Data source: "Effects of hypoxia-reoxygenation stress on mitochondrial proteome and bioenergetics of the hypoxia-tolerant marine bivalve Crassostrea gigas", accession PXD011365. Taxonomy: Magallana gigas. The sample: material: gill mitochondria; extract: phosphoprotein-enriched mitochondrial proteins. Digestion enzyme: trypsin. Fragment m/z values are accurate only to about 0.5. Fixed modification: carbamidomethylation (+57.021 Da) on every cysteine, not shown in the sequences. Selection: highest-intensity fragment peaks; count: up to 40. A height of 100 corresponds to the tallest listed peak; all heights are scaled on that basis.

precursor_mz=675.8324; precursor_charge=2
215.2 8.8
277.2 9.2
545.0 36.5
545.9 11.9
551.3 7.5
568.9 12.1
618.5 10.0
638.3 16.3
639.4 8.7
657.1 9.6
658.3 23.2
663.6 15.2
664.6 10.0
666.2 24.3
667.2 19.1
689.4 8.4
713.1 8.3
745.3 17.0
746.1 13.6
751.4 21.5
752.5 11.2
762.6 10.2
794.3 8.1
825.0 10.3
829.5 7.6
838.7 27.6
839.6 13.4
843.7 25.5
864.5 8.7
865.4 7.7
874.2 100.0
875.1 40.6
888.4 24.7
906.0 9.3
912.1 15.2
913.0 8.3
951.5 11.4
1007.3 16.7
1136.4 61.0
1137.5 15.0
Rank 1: EGLYPANYVEPV
Confidence in the match: 90%
Formula: C63H91N13O20
Calculated mass: 1349.6503 Da
Precursor mass error: -0.1 ppm
Backbone bonds with an ion: 4 of 11
Order not fixed by the main ion series: E1-Y4, P5-N7, Y8-V9, P11-V12
Fragment ions:
mz,ion
215.2,y2
745.3,b7
888.4,y8
1007.3,b9
1136.4,b10
1137.5,b10 13C